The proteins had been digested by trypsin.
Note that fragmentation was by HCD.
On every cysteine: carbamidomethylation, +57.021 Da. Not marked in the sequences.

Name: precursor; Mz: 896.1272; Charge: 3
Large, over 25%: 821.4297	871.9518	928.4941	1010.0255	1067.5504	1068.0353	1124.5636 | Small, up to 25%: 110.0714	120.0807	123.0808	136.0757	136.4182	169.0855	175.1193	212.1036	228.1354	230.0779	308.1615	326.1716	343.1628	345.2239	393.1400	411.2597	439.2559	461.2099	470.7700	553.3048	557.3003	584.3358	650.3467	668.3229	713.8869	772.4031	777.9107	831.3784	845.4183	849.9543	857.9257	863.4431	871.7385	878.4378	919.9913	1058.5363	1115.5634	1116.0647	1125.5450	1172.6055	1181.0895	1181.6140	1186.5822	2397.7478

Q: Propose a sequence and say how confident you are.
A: [-17.0265]-QTILNDYITSQQMQVNLRPDVAR 99%

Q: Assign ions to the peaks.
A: 871.9518 is y15++; 928.4941 is y16++; 1124.5636 is y19++; 1010.0255 is y17++; 821.4297 is y14++; 1067.5504 is y18++; 668.3229 is b6; 345.2239 is y3; 326.1716 is b3; 439.2559 is b4; 308.1615 is b3-H2O; 777.9107 is y13++; 713.8869 is y12++; 175.1193 is y1; 136.0757 is immonium Y; 343.1628 is int. LND; 1116.0647 is y19-H2O++ iso1; 863.4431 is y15-NH3++; 411.2597 is a4; 228.1354 is int. LN; 230.0779 is int. ND; 393.1400 is int. NDY; 557.3003 is y5; 584.3358 is y10++; 1181.0895 is y20++; 919.9913 is y16-NH3++; 1172.6055 is y20-NH3++; 553.3048 is b5; 1058.5363 is y18-H2O++; 1115.5634 is y19-H2O++; 470.7700 is y8++; 831.3784 is b7

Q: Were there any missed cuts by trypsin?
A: None were missed.

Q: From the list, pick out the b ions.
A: b3, b4, b5, b6 and b7.

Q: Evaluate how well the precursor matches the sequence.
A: Calc. m/z 896.1254, error +2.0 ppm.